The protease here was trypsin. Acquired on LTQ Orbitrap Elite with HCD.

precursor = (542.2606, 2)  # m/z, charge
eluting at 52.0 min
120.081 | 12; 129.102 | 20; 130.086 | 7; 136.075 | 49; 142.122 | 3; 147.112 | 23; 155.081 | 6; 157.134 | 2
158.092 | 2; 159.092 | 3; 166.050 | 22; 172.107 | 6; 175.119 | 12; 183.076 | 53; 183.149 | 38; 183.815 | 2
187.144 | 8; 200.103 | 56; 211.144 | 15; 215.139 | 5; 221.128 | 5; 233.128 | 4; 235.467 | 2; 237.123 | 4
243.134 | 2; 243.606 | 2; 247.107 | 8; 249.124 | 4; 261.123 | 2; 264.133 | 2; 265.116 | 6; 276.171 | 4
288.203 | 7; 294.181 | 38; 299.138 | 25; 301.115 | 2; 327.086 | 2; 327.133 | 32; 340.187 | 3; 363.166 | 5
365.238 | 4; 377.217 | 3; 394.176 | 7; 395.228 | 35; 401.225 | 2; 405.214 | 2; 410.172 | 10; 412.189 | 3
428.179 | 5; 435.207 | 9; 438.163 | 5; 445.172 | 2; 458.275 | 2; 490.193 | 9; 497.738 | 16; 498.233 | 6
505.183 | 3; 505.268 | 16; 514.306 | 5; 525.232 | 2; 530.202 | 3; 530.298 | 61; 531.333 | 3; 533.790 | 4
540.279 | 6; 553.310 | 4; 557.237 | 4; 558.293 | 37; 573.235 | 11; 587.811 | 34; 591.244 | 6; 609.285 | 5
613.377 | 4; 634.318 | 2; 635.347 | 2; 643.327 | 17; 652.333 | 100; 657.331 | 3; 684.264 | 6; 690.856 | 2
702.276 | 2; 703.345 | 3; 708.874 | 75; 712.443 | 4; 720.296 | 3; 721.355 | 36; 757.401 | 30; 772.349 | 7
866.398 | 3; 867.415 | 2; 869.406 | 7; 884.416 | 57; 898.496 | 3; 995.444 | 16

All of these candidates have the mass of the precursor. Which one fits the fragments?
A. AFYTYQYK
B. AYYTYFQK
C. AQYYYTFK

C
Matches among the b and y ions: 1 for A, 1 for B and 8 for C.

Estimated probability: 0.99
Assigned peaks:
m/z 884.42: y6
m/z 200.10: b2
m/z 183.08: b2-NH3
m/z 136.08: Imm-Y
m/z 294.18: y2
m/z 558.29: y4
m/z 721.36: y5
m/z 395.23: y3
m/z 147.11: y1
m/z 129.10: y1-H2O
m/z 995.44: y7-NH3
m/z 497.74: y7-H2O^2
m/z 120.08: Imm-F
m/z 410.17: internal-YYT-H2O
m/z 130.09: y1-NH3
m/z 394.18: internal-YTF-H2O
m/z 498.23: y7-NH3^2
m/z 172.11: a2
m/z 591.24: internal-YYYT
m/z 540.28: y4-H2O
m/z 363.17: b3
m/z 428.18: internal-YYT
m/z 276.17: y2-H2O
m/z 377.22: y3-H2O
m/z 412.19: internal-YTF
m/z 703.35: y5-H2O